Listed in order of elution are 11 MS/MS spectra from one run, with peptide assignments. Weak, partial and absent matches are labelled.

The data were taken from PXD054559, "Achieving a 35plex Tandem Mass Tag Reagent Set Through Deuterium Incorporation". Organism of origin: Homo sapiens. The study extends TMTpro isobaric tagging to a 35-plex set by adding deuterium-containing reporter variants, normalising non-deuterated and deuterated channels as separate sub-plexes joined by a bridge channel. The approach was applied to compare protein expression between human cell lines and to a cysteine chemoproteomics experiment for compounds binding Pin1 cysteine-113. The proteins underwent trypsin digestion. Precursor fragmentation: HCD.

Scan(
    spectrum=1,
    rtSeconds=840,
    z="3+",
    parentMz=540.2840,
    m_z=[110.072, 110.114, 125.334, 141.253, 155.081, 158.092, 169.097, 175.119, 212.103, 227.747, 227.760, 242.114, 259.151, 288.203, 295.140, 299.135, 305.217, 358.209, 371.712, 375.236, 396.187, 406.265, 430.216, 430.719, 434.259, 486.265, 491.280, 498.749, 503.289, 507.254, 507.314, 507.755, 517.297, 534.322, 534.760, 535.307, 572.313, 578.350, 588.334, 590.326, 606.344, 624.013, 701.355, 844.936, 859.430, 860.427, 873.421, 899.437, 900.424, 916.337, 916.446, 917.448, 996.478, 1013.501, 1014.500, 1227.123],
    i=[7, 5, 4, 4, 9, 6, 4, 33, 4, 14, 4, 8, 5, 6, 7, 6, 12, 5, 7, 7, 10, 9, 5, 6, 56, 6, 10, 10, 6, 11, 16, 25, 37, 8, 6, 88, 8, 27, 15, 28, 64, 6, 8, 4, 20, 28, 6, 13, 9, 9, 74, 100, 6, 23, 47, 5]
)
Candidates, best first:
#1 [TMTpro]-ETAPGGT[Dehydrated]ESQSLR, tentative
#2 [TMTpro]-ETAPGGTE[Dehydrated]SQSLR, doubtful
Protein match: Rho GTPase-activating protein 18 (ARHGAP18, Q8N392) | Protein's organism: Homo sapiens
Marked peaks for the first candidate: y1 175.119, y2 288.203, y3 375.236, y4 503.289, y5 590.326, y8 859.430, y8++ 430.216, y9 916.446, y10 1013.501, y10++ 507.254, b1 434.259, b2 535.307, b3 606.344, y1-NH3 158.092, y3-NH3 358.209, y4-NH3 486.265, y5-H2O 572.313, y6-H2O 701.355, y9-NH3 899.437, y10-NH3 996.478, y10-NH3++ 498.749, b2-H2O 517.297, b3-H2O 588.334, a1 406.265, a2 507.314, a3 578.350, internal-PG 155.081, internal-AP 169.097, internal-PGG 212.103, internal-PGGT[Dehydrated] 295.140, intact tag 305.217

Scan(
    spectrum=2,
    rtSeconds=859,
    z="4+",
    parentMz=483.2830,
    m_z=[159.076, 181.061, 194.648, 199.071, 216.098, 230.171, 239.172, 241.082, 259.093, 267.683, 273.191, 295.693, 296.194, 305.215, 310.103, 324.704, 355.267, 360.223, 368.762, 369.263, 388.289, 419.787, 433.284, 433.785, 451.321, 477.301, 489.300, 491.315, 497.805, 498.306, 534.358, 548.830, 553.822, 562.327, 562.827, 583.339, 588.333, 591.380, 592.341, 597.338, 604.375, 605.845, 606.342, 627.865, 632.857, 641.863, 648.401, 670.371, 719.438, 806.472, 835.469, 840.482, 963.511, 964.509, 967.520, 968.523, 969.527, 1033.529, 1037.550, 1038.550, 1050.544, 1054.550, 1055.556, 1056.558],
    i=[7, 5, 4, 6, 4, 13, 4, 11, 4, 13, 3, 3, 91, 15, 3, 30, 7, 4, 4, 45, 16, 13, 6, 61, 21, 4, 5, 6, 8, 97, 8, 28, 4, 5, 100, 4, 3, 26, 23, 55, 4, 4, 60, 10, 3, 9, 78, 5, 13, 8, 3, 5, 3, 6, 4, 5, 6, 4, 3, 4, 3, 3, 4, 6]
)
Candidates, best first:
#1 [TMTpro]-K[TMTpro]EEESAGGT[Dehydrated]K[TMTpro], fairly confident
Backbone bonds with an ion: 9 of 9 | Protein match: NEDD8-conjugating enzyme Ubc12 (UBE2M, P61081) | Protein's organism: Homo sapiens
Marked peaks: y1 451.321, y2 534.358, y2++ 267.683, y3 591.380, y3++ 296.194, y4 648.401, y4++ 324.704, y5 719.438, y5++ 360.223, y6 806.472, b1++ 369.263, b2++ 433.785, b3++ 498.306, b4++ 562.827, b5++ 606.342, b6++ 641.863, b7++ 670.371, b3-H2O++ 489.300, b4-H2O++ 553.822, b5-H2O++ 597.338, b6-H2O++ 632.857, internal-SA 159.076, internal-SAG 216.098, internal-EE-H2O 241.082, internal-EE 259.093, intact tag 305.215

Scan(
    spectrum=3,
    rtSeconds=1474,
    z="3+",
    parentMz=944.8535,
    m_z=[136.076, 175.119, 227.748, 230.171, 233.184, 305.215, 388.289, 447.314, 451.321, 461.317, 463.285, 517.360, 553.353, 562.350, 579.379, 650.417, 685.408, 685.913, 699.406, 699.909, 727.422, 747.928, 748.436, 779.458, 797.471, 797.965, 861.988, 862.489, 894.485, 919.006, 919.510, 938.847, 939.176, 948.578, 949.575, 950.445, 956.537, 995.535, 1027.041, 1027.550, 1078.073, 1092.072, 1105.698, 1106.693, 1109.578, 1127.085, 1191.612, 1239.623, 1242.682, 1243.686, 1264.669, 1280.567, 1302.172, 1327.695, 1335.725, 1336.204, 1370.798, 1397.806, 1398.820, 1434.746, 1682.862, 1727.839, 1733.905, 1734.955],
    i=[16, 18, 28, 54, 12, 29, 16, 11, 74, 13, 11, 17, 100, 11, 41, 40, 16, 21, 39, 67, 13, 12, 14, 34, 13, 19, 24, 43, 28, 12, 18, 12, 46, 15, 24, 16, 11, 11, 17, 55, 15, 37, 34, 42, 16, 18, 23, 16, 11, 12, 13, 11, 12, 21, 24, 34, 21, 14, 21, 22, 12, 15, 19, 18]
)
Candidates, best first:
#1 [TMTpro]-RK[TMTpro]PDYEPVENTDEAQK[TMTpro] with an M+1 precursor, confident
Backbone bonds with an ion: 13 of 15 | Protein match: ADP-ribosylation factor GTPase-activating protein 3 (ARFGAP3, Q9NP61) | Protein's organism: Homo sapiens
Marked peaks: y1 451.321, y2 579.379, y3 650.417, y4 779.458, y5 894.485, y6 995.535, y7 1109.578, y10 1434.746, b1 461.317, b2++ 447.314, b4 1105.698, b4++ 553.353, b6 1397.806, b6++ 699.406, b7++ 747.928, b8++ 797.471, b9++ 861.988, b10++ 919.006, b12++ 1027.041, b14++ 1127.085, y2-NH3 562.350, p-NH3+++ 938.847, immonium Y 136.076, intact tag 305.215, b6++ M+1 699.909, b7++ M+1 748.436, b8++ M+1 797.965, b9++ M+1 862.489, b10++ M+1 919.510, p-NH3+++ M+1 939.176, b12++ M+1 1027.550, b4 M+1 1106.693, b6 M+1 1398.820

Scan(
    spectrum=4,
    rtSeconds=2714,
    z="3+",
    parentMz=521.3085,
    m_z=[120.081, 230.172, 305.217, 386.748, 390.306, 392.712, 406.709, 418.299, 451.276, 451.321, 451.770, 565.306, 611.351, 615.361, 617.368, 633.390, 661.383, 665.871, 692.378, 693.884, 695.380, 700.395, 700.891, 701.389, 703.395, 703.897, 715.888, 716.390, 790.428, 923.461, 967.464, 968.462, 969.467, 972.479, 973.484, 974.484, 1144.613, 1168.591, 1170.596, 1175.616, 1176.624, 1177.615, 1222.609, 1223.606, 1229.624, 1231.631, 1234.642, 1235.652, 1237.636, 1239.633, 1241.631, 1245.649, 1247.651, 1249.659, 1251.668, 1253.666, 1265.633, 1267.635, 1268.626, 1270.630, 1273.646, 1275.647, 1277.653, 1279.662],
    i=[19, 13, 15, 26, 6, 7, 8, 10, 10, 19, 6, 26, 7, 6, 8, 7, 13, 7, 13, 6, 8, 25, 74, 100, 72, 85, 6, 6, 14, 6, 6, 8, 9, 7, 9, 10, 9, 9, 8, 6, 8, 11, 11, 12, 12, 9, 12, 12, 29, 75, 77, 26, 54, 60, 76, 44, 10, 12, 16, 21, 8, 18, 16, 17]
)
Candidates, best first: unassigned

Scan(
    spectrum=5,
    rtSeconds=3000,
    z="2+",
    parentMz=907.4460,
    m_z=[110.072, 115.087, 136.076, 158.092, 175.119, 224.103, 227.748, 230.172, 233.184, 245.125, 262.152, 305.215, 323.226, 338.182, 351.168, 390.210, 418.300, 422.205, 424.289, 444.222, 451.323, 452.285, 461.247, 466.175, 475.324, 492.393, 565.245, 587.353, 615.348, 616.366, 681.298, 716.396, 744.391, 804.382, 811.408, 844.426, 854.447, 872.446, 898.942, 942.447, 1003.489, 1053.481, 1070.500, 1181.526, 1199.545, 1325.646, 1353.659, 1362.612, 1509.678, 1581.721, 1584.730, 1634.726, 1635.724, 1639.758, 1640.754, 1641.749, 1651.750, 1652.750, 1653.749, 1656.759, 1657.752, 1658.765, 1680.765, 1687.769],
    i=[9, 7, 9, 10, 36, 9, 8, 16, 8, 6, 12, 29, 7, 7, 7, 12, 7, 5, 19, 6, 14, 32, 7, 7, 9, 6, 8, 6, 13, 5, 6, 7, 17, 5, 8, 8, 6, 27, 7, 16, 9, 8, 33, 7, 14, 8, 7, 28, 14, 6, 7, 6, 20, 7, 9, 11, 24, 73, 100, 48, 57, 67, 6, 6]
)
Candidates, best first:
#1 [TMTpro]-FYEQMN[Ammonia-loss]GPVAGASR, leaning
Marked peaks: y1 175.119, y2 262.152, y4 390.210, y5 461.247, y9 811.408, y10 942.447, y11 1070.500, y12 1199.545, y13 1362.612, b1 452.285, b2 615.348, b3 744.391, b4 872.446, b5 1003.489, b9 1353.659, b13 1639.758, y1-NH3 158.092, y2-NH3 245.125, y5-NH3 444.222, y11-NH3 1053.481, y12-H2O 1181.526, b4-H2O 854.447, a1 424.289, a2 587.353, a3 716.396, a9 1325.646, p-NH3++ 898.942, internal-N[Ammonia-loss]GPV 351.168, immonium Y 136.076, intact tag 305.215, b13 M+1 1640.754, b13 M+2 1641.749

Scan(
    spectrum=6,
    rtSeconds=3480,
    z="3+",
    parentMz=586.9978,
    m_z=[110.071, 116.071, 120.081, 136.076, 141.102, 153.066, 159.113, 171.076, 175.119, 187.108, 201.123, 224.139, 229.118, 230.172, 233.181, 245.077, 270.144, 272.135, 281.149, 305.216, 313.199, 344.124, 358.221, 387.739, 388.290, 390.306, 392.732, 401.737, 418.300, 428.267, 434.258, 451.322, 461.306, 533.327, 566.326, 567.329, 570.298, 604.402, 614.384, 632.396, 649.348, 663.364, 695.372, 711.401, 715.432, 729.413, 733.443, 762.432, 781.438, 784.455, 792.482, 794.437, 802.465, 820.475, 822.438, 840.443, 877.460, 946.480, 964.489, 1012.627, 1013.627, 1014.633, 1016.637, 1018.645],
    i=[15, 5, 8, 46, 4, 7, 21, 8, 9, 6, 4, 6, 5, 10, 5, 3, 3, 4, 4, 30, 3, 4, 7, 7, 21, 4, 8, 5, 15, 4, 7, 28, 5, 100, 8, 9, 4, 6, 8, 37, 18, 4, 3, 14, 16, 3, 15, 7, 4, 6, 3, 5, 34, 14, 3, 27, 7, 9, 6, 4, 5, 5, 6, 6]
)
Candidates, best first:
#1 [TMTpro]-LDVTSVED[Dehydrated]YK[TMTpro], tentative
#2 [TMTpro]-LDVTSVE[Dehydrated]DYK[TMTpro], doubtful
#3 [TMTpro]-LDVTS[Dehydrated]VEDYK[TMTpro], doubtful
Protein match: T-complex protein 1 subunit epsilon (CCT5, P48643) | Protein's organism: Homo sapiens
Marked peaks for the first candidate: y1 451.322, y2 614.384, y3 711.401, y4 840.443, b1 418.300, b2 533.327, b3 632.396, b4 733.443, b5 820.475, y4-H2O 822.438, b4-H2O 715.432, b5-H2O 802.465, a1 390.306, a3 604.402, a5 792.482, internal-SV-CO 159.113, internal-SV 187.108, internal-VT 201.123, internal-VE 229.118, immonium Y 136.076, intact tag 305.216

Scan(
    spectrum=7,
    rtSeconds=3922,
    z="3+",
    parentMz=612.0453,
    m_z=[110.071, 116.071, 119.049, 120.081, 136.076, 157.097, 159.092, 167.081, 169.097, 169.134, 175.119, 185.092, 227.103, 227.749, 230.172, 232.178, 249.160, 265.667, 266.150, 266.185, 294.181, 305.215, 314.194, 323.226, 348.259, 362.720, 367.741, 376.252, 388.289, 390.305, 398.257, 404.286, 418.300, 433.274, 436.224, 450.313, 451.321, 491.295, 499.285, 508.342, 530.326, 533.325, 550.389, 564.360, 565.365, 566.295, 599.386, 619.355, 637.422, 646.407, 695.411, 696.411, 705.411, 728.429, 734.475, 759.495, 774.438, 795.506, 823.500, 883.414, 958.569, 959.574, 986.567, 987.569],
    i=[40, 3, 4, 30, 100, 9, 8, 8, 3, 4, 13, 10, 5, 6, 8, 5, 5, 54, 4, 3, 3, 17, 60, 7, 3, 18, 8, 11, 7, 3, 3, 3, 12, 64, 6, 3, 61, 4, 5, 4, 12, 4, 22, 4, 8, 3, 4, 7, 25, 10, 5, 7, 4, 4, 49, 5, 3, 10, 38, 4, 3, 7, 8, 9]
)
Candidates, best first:
#1 [TMTpro]-AGPPPVYLPSVK[TMTpro] with an M+1 precursor, confident
Backbone bonds with an ion: 9 of 11 | Protein match: BTB/POZ domain-containing protein 7 (BTBD7, Q9P203) | Protein's organism: Homo sapiens
Marked peaks: y1 451.321, y2 550.389, y3 637.422, y4 734.475, y4++ 367.741, b1 376.252, b2 433.274, b3 530.326, b6 823.500, b7 986.567, a1 348.259, a6 795.506, a7 958.569, internal-PS-CO 157.097, internal-PS-H2O 167.081, internal-PS 185.092, internal-PPV 294.181, immonium Y 136.076, intact tag 305.215, a7 M+1 959.574, b7 M+1 987.569

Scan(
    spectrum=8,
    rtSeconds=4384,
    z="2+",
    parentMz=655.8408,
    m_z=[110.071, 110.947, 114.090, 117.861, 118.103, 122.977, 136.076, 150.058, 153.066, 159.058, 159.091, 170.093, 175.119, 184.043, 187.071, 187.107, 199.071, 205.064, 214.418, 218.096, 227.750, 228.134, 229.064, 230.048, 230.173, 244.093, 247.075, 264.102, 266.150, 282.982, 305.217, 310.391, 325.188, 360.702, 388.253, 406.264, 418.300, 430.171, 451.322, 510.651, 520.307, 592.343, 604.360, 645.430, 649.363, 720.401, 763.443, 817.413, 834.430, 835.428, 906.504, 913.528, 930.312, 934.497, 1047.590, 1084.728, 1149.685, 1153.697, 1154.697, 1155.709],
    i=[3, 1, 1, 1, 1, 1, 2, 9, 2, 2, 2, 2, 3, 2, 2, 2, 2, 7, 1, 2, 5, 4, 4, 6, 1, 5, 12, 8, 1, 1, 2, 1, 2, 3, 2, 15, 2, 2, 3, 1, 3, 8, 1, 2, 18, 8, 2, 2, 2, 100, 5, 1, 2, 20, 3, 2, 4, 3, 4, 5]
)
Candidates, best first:
#1 [TMTpro]-TWGADVINM, confident
Backbone bonds with an ion: 8 of 8 | Protein match: S-methyl-5'-thioadenosine phosphorylase (MTAP, Q13126) | Protein's organism: Homo sapiens
Marked peaks: y1 150.058, y2 264.102, b1 406.264, b2 592.343, b3 649.363, b4 720.401, b5 835.428, b6 934.497, b7 1047.590, y2-NH3 247.075, b5-H2O 817.413, a6 906.504, internal-AD 187.071, internal-IN 228.134, internal-GAD 244.093, internal-WGAD 430.171, immonium W 159.091, intact tag 305.217

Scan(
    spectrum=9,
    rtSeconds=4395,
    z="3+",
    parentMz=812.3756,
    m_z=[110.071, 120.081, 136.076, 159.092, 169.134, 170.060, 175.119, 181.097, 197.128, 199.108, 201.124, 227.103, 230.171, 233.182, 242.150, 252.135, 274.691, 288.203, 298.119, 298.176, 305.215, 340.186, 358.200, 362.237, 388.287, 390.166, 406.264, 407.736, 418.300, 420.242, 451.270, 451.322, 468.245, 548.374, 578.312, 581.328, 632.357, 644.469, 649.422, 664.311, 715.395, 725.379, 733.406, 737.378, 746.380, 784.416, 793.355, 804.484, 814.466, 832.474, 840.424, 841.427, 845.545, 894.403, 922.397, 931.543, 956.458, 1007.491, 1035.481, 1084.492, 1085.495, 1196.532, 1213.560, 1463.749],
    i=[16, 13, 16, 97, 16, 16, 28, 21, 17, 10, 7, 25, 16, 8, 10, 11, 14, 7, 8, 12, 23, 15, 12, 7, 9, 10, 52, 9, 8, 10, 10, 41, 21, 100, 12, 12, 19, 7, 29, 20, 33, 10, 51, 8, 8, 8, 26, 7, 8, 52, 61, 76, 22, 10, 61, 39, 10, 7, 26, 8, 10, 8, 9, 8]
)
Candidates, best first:
#1 [TMTpro]-DEDEELWQEDPYEYIR with an M+2 precursor, confident
Backbone bonds with an ion: 10 of 15 | Protein match: Importin-8 (IPO8, O15397) | Protein's organism: Homo sapiens
Marked peaks: y1 175.119, y2 288.203, y3 451.270, y6 840.424, y8 1084.492, b1 420.242, b3 664.311, b4 793.355, b5 922.397, b6 1035.481, a5 894.403, a6 1007.491, internal-PYE 390.166, immonium Y 136.076, immonium W 159.092, intact tag 305.215, y6 M+1 841.427, y8 M+1 1085.495

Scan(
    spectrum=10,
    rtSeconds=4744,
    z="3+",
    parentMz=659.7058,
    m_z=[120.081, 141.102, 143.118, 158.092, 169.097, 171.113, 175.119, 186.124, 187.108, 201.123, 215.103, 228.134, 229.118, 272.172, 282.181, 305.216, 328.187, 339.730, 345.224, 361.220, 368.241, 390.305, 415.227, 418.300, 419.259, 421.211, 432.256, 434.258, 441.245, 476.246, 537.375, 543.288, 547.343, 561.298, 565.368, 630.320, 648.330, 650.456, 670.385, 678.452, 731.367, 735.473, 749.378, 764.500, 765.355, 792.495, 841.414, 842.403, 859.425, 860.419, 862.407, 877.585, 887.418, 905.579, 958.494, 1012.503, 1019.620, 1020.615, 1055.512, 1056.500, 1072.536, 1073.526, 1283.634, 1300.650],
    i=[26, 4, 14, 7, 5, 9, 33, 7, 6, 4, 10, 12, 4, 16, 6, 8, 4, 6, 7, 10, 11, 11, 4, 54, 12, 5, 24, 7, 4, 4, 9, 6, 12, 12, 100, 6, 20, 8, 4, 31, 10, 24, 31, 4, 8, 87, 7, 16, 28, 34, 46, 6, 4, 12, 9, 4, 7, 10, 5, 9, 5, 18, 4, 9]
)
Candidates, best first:
#1 [TMTpro]-LFIGGLNVQT[Dehydrated]SESGLR, leaning
#2 [TMTpro]-LFIGGLNVQTS[Dehydrated]ESGLR, doubtful
Marked peaks for the first candidate: y1 175.119, y3 345.224, y4 432.256, y5 561.298, y6 648.330, y7 731.367, y8 859.425, y9 958.494, y10 1072.536, b1 418.300, b2 565.368, b3 678.452, b4 735.473, b5 792.495, b6 905.579, b7 1019.620, y1-NH3 158.092, y4-NH3 415.227, y5-H2O 543.288, y6-H2O 630.320, y8-H2O 841.414, y8-NH3 842.403, y8-H2O++ 421.211, y10-NH3 1055.512, a1 390.305, a2 537.375, a3 650.456, a5 764.500, a6 877.585, internal-IG-CO 143.118, internal-IG 171.113, internal-LN 228.134, immonium F 120.081, intact tag 305.216

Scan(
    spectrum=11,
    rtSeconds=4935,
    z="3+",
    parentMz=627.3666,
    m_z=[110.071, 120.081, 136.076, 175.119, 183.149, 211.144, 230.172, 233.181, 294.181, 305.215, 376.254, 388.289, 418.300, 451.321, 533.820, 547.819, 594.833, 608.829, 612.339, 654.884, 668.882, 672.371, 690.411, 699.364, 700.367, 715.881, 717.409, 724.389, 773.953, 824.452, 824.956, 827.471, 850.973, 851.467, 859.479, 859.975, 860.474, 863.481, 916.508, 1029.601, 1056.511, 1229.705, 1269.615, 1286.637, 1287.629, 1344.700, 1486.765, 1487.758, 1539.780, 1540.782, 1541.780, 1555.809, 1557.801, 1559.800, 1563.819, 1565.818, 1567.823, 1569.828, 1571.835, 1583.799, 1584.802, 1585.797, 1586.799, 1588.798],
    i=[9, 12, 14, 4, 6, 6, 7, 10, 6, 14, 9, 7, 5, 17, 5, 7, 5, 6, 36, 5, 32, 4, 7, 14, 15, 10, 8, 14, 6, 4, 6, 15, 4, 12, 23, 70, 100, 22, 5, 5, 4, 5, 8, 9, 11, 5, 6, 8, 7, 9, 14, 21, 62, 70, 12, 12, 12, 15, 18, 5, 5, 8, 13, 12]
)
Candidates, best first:
#1 [TMTpro]-AFQSLLTEVNK[TMTpro] with a sodium ion in place of a proton (+21.982 Da); the site is not settled, doubtful
Marked peaks: y1 451.321, y5 916.508, y6 1029.601, y8 1229.705, b1 376.254, immonium F 120.081, intact tag 305.215